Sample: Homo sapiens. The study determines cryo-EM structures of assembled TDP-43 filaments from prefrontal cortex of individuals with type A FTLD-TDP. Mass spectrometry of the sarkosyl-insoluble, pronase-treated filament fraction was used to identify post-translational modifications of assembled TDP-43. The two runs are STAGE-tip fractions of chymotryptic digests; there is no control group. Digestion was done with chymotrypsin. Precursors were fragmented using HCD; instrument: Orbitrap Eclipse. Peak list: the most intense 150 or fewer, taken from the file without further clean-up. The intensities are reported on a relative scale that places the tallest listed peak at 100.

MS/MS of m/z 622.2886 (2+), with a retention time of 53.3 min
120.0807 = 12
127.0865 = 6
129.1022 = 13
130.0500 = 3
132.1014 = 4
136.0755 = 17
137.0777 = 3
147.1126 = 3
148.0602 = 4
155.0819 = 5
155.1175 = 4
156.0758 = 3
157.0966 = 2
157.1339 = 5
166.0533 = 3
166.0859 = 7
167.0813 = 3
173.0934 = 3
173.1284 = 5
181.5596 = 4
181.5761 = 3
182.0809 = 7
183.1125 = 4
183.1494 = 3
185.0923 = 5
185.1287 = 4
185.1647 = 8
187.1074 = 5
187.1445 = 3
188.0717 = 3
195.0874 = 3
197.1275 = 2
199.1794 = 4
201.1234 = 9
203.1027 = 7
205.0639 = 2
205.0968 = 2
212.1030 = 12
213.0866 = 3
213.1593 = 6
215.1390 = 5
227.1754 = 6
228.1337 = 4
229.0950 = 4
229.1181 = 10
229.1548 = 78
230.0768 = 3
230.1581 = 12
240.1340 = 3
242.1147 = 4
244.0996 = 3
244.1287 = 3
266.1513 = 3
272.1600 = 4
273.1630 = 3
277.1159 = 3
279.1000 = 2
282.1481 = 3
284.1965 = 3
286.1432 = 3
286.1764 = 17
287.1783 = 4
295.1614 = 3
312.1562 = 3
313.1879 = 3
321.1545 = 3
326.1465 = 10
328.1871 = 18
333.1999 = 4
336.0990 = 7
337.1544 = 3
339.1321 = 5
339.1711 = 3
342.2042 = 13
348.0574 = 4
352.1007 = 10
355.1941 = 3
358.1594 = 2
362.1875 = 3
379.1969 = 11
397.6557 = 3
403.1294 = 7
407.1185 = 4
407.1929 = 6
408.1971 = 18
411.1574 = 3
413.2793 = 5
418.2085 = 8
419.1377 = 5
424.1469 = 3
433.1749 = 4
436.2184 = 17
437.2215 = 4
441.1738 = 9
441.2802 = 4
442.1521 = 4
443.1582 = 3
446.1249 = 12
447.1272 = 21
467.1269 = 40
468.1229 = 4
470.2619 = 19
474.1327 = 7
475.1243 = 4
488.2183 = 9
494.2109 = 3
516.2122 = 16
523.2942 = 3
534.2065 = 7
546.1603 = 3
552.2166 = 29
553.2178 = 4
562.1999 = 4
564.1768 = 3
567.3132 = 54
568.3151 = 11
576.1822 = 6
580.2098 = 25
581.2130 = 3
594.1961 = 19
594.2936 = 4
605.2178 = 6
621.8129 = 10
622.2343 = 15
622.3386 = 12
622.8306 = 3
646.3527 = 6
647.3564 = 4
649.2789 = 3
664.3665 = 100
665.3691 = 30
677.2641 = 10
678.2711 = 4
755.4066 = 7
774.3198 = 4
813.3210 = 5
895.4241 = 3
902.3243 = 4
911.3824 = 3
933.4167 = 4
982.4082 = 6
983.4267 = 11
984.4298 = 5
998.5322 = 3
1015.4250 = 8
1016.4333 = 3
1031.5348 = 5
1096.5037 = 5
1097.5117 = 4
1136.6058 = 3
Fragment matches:
| m/z | ion |
|---|---|
| 132.10 | y1 +L |
| 229.15 | y2 +P |
| 286.18 | y3 +G |
| 470.26 | y5 +PS |
| 567.31 | y6 +P |
| 664.37 | y7 +P |
| 205.06 | b2 +M[Oxidation]G |
| 352.10 | b3 +M[Oxidation] |
| 467.13 | b4 +D |
| 580.21 | b5 +I |
| 677.26 | b6 +P |
| 774.32 | b7 +P |
| 1015.43 | b10 +PSG |
| 355.19 | y4-H2O |
| 646.35 | y7-H2O |
| 403.13 | b4-CH4SO |
| 516.21 | b5-CH4SO |
| 562.20 | b5-H2O |
| 552.22 | a5 |
| 242.11 | PSG internal |
| 379.20 | PPPS internal |
| 433.17 | GM[Oxidation]DI internal |
| 436.22 | PPPSG internal |
| 230.16 | y2 iso1 |
| 287.18 | y3 iso1 |
| 437.22 | PPPSG internal iso1 |
| 553.22 | a5 iso1 |
| 568.32 | y6 iso1 |
| 581.21 | b5 iso1 |
| 647.36 | y7-H2O iso1 |
| 665.37 | y7 iso1 |
| 678.27 | b6 iso1 |
| 1016.43 | b10 iso1 |
Candidates, best first: {"M[Oxidation]GM[Oxidation]DIPPPSGPL": "99%"}
Mods: oxidation on M1 and oxidation on M3
Theoretical neutral mass: 1242.5624 Da
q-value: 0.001
Source protein: Cathepsin D (CTSD, P07339)
Taxon: Homo sapiens
Neutral mass: 1242.563 Da
Order not fixed by the main ion series: M1-G2, P8-S9